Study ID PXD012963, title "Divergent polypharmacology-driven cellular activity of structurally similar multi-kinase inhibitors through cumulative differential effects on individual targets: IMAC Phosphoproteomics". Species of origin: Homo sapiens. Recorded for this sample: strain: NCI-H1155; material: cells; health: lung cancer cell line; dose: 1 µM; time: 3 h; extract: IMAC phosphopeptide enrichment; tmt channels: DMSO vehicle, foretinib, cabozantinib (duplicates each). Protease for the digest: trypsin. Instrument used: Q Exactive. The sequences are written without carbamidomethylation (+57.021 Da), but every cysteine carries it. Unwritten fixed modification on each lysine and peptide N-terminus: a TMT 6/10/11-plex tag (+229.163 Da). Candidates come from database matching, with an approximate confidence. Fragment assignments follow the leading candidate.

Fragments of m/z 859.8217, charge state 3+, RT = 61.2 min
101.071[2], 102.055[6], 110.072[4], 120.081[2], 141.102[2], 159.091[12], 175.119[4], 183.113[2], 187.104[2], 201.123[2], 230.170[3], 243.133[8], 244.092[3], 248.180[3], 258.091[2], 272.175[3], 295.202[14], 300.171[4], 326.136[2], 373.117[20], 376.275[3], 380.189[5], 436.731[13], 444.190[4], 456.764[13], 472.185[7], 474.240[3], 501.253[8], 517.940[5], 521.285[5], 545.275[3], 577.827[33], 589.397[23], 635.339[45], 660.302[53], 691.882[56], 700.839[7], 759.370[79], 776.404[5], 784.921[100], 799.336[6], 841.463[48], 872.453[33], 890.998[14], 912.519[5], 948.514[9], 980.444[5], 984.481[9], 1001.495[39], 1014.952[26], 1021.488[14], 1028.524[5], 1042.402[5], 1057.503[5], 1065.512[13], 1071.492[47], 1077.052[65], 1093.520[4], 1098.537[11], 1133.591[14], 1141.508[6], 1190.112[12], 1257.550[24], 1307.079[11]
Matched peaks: none
Top candidate: unidentified
Observed mass: 2576.443 Da